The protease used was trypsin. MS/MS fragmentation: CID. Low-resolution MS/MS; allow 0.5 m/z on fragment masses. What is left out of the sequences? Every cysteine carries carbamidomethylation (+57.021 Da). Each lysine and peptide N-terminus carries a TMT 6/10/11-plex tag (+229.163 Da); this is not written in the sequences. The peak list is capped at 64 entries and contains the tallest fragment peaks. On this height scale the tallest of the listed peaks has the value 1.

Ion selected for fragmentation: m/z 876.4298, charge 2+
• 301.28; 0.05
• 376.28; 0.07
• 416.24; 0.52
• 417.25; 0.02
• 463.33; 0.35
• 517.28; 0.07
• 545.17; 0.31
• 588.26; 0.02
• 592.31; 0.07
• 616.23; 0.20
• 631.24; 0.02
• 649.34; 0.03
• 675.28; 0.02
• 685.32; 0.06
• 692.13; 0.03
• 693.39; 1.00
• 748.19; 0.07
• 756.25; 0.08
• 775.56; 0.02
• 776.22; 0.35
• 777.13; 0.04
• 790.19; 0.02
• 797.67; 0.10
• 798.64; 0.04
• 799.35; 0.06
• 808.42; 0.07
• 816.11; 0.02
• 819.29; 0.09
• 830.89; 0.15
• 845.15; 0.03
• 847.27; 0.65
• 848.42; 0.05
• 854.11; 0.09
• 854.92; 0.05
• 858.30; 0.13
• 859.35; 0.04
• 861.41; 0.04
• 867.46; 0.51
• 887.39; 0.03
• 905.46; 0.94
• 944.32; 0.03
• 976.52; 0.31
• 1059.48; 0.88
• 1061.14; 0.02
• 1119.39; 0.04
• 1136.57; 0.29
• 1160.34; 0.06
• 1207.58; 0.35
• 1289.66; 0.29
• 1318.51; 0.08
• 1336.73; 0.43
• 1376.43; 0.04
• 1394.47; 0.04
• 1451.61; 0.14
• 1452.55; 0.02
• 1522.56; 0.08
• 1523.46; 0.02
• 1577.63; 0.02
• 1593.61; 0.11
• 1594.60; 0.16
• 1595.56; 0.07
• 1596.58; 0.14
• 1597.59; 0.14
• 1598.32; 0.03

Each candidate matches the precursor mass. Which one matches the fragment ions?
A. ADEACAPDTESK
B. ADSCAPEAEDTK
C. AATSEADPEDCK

ADEACAPDTESK, choice A.

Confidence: 0.99
Peak assignments: 301.28: b1, 376.28: y1, 416.24: b2, 417.25: b2+i, 463.33: y2, 517.28: a3, 545.17: b3, 588.26: a4, 592.31: y3, 616.23: b4, 693.39: y4, 776.22: b5, 777.13: b5+i, 808.42: y5, 819.29: a6, 847.27: b6, 848.42: b6+i, 867.46: precursor-H2O(2+), 887.39: y6-H2O, 905.46: y6, 944.32: b7, 976.52: y7, 1059.48: b8, 1136.57: y8, 1207.58: y9, 1289.66: b10, 1336.73: y10, 1451.61: y11, 1452.55: y11+i